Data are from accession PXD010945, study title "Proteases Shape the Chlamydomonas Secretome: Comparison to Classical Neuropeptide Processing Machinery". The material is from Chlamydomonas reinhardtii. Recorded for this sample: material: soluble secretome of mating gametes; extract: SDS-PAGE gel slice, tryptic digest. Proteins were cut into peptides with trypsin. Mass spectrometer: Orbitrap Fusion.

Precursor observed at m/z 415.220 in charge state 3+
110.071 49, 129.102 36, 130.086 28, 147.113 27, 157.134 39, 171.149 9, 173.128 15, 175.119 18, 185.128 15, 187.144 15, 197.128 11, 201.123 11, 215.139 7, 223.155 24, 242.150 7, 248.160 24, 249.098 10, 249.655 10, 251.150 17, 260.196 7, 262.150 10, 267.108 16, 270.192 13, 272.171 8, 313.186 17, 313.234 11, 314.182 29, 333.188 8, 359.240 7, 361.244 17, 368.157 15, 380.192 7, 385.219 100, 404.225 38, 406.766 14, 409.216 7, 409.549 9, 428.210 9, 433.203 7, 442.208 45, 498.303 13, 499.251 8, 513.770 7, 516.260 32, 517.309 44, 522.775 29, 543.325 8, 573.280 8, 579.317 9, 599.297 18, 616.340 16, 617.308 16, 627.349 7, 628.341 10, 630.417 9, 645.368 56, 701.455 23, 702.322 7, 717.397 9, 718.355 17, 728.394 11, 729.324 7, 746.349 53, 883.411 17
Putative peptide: RLDMTEHITK 99%
Modifications: none
Theoretical neutral mass: 1242.6391 Da
Intensity explained: 57%
Cleavages seen: 8 of 9
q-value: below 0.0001
Protein match: Porphobilinogen deaminase, chloroplastic (CHLRE_16g663900v5, A8JFB1)
Measured neutral mass: 1242.638 Da
Residues whose order the peaks leave open: R1-L2
Explained peaks:
110.071 49 immonium H, 129.102 36 y1-H2O, 130.086 28 y1-NH3, 147.113 27 y1, 157.134 39 n/a, 171.149 9 n/a, 173.128 15 n/a, 175.119 18 n/a, 185.128 15 n/a, 187.144 15 IT-CO internal, 197.128 11 IT-H2O internal, 201.123 11 n/a, 215.139 7 IT internal, 223.155 24 HI-CO internal, 242.150 7 n/a, 248.160 24 y2, 249.098 10 EH-H2O internal, 249.655 10 y4++, 251.150 17 HI internal, 260.196 7 n/a, 262.150 10 n/a, 267.108 16 EH internal, 270.192 13 b2, 272.171 8 n/a, 313.186 17 n/a, 313.234 11 n/a, 314.182 29 n/a, 333.188 8 n/a, 359.240 7 n/a, 361.244 17 y3, 368.157 15 TEH internal, 380.192 7 EHI internal, 385.219 100 b3, 404.225 38 n/a, 406.766 14 n/a, 409.216 7 prec-H2O+++, 409.549 9 prec-NH3+++, 428.210 9 n/a, 433.203 7 b7-H2O++, 442.208 45 b7++, 498.303 13 y4, 499.251 8 n/a, 513.770 7 n/a, 516.260 32 b4, 517.309 44 n/a, 522.775 29 n/a, 543.325 8 n/a, 573.280 8 n/a, 579.317 9 n/a, 599.297 18 b5-H2O, 616.340 16 n/a, 617.308 16 b5, 627.349 7 y5, 628.341 10 n/a, 630.417 9 n/a, 645.368 56 n/a, 701.455 23 n/a, 702.322 7 n/a, 717.397 9 n/a, 718.355 17 a6, 728.394 11 y6, 729.324 7 b6-NH3, 746.349 53 b6, 883.411 17 b7